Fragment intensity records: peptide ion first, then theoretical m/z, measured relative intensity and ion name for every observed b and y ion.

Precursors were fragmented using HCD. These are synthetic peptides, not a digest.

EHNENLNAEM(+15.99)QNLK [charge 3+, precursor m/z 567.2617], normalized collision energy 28
147.113 | 20% <y1+> / 260.197 | 11% <y2+> / 267.109 | 26% <b2+> / 312.622 | 13% <b5++> / 325.171 | 7% <y5++> / 369.164 | 11% <b6++> /
374.240 | 16% <y3+> / 381.152 | 10% <b3+> / 389.692 | 2% <y6++> / 425.210 | 16% <y7++> / 426.186 | 9% <b7++> / 461.704 | 10% <b8++> /
482.232 | 9% <y8++> / 502.298 | 23% <y4+> / 510.194 | 16% <b4+> / 624.237 | 100% <b5+> / 649.334 | 90% <y5+> / 737.321 | 58% <b6+> /
778.376 | 64% <y6+> / 849.413 | 66% <y7+> / 851.364 | 21% <b7+> / 922.401 | 9% <b8+> / 963.456 | 34% <y8+>

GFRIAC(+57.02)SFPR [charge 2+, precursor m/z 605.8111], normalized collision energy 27
175.119 | 56% <y1+> / 205.097 | 22% <b2+> / 272.172 | 25% <y2+> / 361.198 | 43% <b3+> / 419.240 | 11% <y3+> / 506.272 | 18% <y4+> /
577.300 | 21% <y9++> / 666.303 | 32% <y5+> / 737.340 | 74% <y6+> / 792.382 | 27% <b7+> / 850.424 | 91% <y7+> / 939.451 | 100% <b8+>

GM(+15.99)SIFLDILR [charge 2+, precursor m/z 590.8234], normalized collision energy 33
175.119 | 13% <y1+> / 205.064 | 32% <b2+> / 288.203 | 6% <y2+> / 292.096 | 21% <b3+> / 388.737 | 2% <y6++> / 401.287 | 17% <y3+> /
405.180 | 1% <b4+> / 516.314 | 22% <y4+> / 629.398 | 28% <y5+> / 776.466 | 100% <y6+> / 889.551 | 20% <y7+> / 976.583 | 62% <y8+>

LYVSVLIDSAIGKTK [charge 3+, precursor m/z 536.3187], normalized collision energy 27
147.113 | 1% <y1+> / 248.160 | 3% <y2+> / 273.684 | 1% <y5++> / 277.155 | 28% <b2+> / 352.719 | 1% <y7++> / 376.223 | 3% <b3+> /
410.232 | 2% <y8++> / 433.277 | 5% <y4+> / 463.255 | 1% <b4+> / 466.774 | 3% <y9++> / 523.316 | 11% <y10++> / 546.361 | 5% <y5+> /
562.324 | 2% <b5+> / 572.850 | 8% <y11++> / 616.366 | 38% <y12++> / 665.901 | 100% <y13++> / 675.408 | 2% <b6+> / 704.430 | 6% <y7+> /
747.432 | 27% <y14++> / 819.457 | 17% <y8+> / 903.519 | 1% <b8+> / 932.541 | 14% <y9+> / 1045.625 | 8% <y10+> / 1144.694 | 1% <y11+> /
1231.726 | 1% <y12+>

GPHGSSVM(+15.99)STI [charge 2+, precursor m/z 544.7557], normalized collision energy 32
132.102 | 30% <y1+> / 155.081 | 4% <b2+> / 233.150 | 57% <y2+> / 292.140 | 17% <b3+> / 311.651 | 7% <b7++> / 320.182 | 10% <y3+> /
349.162 | 7% <b4+> / 385.169 | 42% <b8++> / 428.685 | 7% <b9++> / 436.194 | 14% <b5+> / 467.217 | 5% <y4+> / 479.208 | 2% <b10++> /
523.226 | 15% <b6+> / 622.294 | 100% <b7+> / 769.330 | 97% <b8+> / 856.362 | 33% <b9+> / 957.409 | 18% <b10+>